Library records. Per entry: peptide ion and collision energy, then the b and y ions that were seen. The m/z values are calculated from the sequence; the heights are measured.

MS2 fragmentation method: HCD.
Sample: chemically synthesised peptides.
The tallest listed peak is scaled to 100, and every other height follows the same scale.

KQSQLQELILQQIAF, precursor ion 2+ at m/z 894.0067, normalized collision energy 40
166.086 38 y1
237.123 28 y2
257.161 17 b2
344.193 8 b3
421.722 31 b7^2+
472.251 18 b4
478.266 17 y4
534.806 7 b9^2+
585.336 35 b5
713.394 26 b6
719.409 3 y6
842.437 66 b7
955.521 100 b8
1068.605 74 b9
1181.689 19 b10
1309.747 4 b11

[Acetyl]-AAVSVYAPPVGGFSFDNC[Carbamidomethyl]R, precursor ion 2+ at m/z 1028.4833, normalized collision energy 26
175.119 5 y1
185.092 2 b2
284.160 16 b3
371.193 11 b4
449.193 4 y3
470.261 32 b5
564.219 2 y4
633.324 49 b6
676.806 71 y12^2+
704.361 16 b7
711.288 2 y5
712.325 5 y13^2+
798.320 3 y6
1002.410 4 y8
1059.431 12 y9
1255.552 6 y11
1352.605 100 y12
1423.642 19 y13
1586.706 10 y14
1685.774 2 y15

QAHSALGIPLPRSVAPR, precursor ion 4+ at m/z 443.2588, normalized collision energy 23
331.538 20 y9^3+
333.172 2 b7^2+
391.735 8 y7^2+
448.277 2 y8^2+
495.231 2 b5
496.804 100 y9^2+
581.856 7 y11^2+
608.315 1 b6
638.398 2 y12^2+
665.337 24 b7
778.421 4 b8

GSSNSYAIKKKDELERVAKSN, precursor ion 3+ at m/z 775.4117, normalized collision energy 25
133.061 17 y1
145.061 10 b2
220.093 41 y2
337.701 14 y6^2+
346.136 10 b4
348.188 17 y3
419.225 10 y4
433.168 14 b5
458.764 17 y8^2+
523.285 62 y9^2+
580.799 14 y10^2+
582.822 28 b11^2+
640.336 24 b12^2+
644.846 34 y11^2+
704.857 21 b13^2+
708.894 48 y12^2+
761.399 28 b14^2+
772.941 59 y13^2+
829.483 55 y14^2+
865.002 90 y15^2+
946.534 72 y16^2+
953.505 10 b17^2+
989.024 24 b18^2+
990.050 59 y17^2+
1045.564 14 y9
1047.071 24 y18^2+
1053.071 100 b19^2+
1090.587 17 y19^2+
1279.664 17 b12

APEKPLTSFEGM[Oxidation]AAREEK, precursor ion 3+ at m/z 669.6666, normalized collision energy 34
147.113 17 y1
169.097 38 b2
262.147 3 b5^2+
276.155 14 y2
298.140 27 b3
352.190 4 y6^2+
425.708 5 y7^2+
426.235 14 b4
454.219 12 y8^2+
518.740 6 y9^2+
550.785 3 b10^2+
561.299 11 y4
579.295 4 b11^2+
592.274 5 y10^2+
632.336 21 y5
635.790 5 y11^2+
636.372 4 b6
686.314 22 y12^2+
703.373 29 y6
737.419 6 b7
742.856 10 y13^2+
791.383 100 y14^2+
824.451 14 b8
850.409 7 y7
855.430 20 y15^2+
866.422 4 b16^2+
907.430 38 y8
919.951 12 y16^2+
968.478 4 y17^2+
971.520 5 b9
1036.473 18 y9
1100.562 4 b10
1183.541 8 y10
1270.573 8 y11
1371.621 12 y12
1484.705 3 y13

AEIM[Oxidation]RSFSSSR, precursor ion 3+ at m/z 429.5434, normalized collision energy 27
175.119 3 y1
201.087 23 b2
262.151 2 y2
349.183 6 y3
413.712 8 y7^2+
436.215 22 y4
487.230 31 y8^2+
543.772 100 y9^2+
583.283 4 y5
608.293 27 y10^2+
670.315 2 y6
704.340 1 b6

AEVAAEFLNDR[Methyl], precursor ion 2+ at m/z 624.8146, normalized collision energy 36
189.135 35 y1
201.087 100 b2
300.155 35 b3
304.162 4 y2
371.193 11 b4
418.204 15 y3
442.230 2 b5
531.289 22 y4
678.357 49 y5
807.400 42 y6
878.437 64 y7
949.474 68 y8
1048.542 19 y9

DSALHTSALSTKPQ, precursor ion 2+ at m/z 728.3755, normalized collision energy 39
147.076 28 y1
203.066 3 b2
244.129 100 y2
274.103 8 b3
372.224 5 y3
387.187 2 b4
524.246 14 b5
535.285 1 y10^2+
560.304 3 y5
625.294 9 b6
712.326 4 b7
783.363 8 b8
831.457 1 y8
896.447 4 b9
932.505 1 y9
983.479 1 b10

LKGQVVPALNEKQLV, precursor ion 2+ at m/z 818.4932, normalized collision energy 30
118.086 11 y1
242.186 24 b2
359.229 7 y3
427.266 11 b4
487.324 11 y4
526.335 28 b5
616.366 6 y5
625.403 76 b6
703.412 33 b13^2+
730.409 11 y6
759.954 25 b14^2+
793.493 9 b8
906.577 11 b9
1011.583 100 y9
1110.652 16 y10
1149.663 12 b11
1209.720 12 y11
1277.758 11 b12
1394.800 18 y13

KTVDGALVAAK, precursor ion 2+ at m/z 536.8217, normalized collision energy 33
147.113 79 y1
218.150 76 y2
230.150 28 b2
289.187 100 y3
329.218 10 b3
388.255 59 y4
392.732 7 b8^2+
444.245 17 b4
501.340 21 y5
572.304 17 b6
572.377 3 y6
629.398 55 y7
685.388 45 b7
744.425 69 y8
784.456 31 b8
843.493 83 y9
855.493 17 b9
926.531 17 b10
944.541 83 y10

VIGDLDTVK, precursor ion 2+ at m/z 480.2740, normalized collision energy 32
147.113 6 y1
213.160 22 b2
246.181 8 y2
270.181 1 b3
347.229 14 y3
385.208 1 b4
430.740 2 y8^2+
462.256 6 y4
575.340 19 y5
690.367 5 y6
747.388 100 y7
860.472 15 y8

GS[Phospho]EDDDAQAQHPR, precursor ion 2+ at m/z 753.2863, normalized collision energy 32
175.119 11 y1
272.172 100 y2
404.215 4 y7^2+
409.231 67 y3
461.728 5 y8^2+
519.242 8 y9^2+
537.289 33 y4
576.755 8 y10^2+
608.326 68 y5
641.276 6 y11^2+
736.385 43 y6
807.422 44 y7
922.449 26 y8
1037.476 20 y9
1152.503 16 y10

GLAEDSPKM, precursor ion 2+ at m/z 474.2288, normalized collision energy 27
150.058 5 y1
171.113 44 b2
242.150 13 b3
278.153 4 y2
371.193 2 b4
375.206 21 y3
389.176 7 y7^2+
445.718 2 y8^2+
462.238 13 y4
577.265 29 y5
706.308 31 y6
777.345 100 y7